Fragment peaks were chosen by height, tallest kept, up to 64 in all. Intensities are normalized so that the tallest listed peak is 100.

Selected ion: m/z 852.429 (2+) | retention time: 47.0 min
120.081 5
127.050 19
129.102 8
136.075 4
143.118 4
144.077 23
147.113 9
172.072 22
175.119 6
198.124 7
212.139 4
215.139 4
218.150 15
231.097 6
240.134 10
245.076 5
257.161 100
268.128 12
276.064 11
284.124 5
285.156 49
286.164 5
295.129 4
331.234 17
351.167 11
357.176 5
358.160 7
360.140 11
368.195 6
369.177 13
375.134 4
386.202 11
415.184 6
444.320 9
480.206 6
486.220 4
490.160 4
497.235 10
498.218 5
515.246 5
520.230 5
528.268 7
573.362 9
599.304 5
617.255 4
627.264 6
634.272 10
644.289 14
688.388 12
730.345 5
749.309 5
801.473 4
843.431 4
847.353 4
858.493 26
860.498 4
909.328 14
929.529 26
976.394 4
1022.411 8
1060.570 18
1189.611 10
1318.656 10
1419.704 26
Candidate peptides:
- (cam)-NLTEEMAGLDEIIAK	80%
Fragment annotation:
y1-H2O	129.102
a1	144.077
y1	147.113
b1	172.072
int. LT	215.139
y2	218.150
int. TE	231.097
int. DE	245.076
a2	257.161
b2-NH3	268.128
b2	285.156
y3	331.234
int. AGLD	357.176
int. LDE	358.160
int. TEE	360.140
b3-H2O	368.195
b3-NH3	369.177
b3	386.202
int. GLDE	415.184
y4	444.320
b4-H2O	497.235
b4-NH3	498.218
b4	515.246
y5	573.362
b5-NH3	627.264
b5	644.289
y6	688.388
y7	801.473
parent-H2O^2+	843.431
y8	858.493
y9	929.529
y10	1060.570
y11	1189.611
y12	1318.656
y13	1419.704

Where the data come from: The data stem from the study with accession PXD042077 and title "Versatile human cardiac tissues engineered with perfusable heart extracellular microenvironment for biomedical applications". Sample origin: Sus scrofa domesticus. The sample: material: decellularized heart extracellular matrix hydrogel. Proteins were cut into peptides with trypsin. These are HCD spectra acquired on Q Exactive HF.